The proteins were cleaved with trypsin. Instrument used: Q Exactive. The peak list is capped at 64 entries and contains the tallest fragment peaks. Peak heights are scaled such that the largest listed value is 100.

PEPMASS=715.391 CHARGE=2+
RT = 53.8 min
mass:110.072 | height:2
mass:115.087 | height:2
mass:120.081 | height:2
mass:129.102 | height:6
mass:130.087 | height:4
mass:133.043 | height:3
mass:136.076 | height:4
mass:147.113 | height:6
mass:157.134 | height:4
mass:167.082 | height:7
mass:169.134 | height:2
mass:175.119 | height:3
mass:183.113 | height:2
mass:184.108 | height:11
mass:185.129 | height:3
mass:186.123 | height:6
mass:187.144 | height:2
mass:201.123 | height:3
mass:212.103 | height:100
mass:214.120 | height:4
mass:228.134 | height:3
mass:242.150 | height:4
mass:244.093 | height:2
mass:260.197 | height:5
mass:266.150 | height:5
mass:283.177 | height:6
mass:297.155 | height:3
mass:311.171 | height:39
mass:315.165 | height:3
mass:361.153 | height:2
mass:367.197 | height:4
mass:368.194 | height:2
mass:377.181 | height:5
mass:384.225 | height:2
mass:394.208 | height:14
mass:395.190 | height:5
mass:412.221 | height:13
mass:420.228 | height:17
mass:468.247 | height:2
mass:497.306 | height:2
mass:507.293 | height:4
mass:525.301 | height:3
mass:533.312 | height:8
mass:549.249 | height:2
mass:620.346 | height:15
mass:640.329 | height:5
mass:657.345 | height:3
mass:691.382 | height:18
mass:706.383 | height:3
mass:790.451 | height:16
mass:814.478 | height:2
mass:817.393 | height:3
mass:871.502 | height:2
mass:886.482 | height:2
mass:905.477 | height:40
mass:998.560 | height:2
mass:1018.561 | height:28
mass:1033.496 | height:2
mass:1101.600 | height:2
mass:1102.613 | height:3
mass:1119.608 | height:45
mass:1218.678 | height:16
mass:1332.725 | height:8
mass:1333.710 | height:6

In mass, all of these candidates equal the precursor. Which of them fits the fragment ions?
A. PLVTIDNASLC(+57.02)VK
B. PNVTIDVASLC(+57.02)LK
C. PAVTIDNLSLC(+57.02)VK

B, i.e. PNVTIDVASLC(+57.02)LK. In terms of matched b and y ions, the counts are 2 for A, 17 for B and 2 for C.

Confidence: 99%
Identified fragments: 129.102 y1-H2O, 130.087 y1-NH3, 133.043 C(cam) immonium, 147.113 y1, 183.113 VT-H2O internal, 184.108 a2, 186.123 NV-CO internal, 201.123 VT internal, 212.103 b2, 214.120 NV internal, 260.197 y2, 283.177 a3, 297.155 NVT-H2O internal, 311.171 b3, 315.165 NVT internal, 361.153 SLC(+57.02) internal, 384.225 a4, 394.208 b4-H2O, 395.190 b4-NH3, 412.221 b4, 420.228 y3, 497.306 a5, 507.293 b5-H2O, 525.301 b5, 533.312 y4, 620.346 y5, 640.329 b6, 691.382 y6, 706.383 p-H2O²⁺, 790.451 y7, 905.477 y8, 1018.561 y9, 1101.600 y10-H2O, 1119.608 y10, 1218.678 y11, 1332.725 y12, 1333.710 y12+i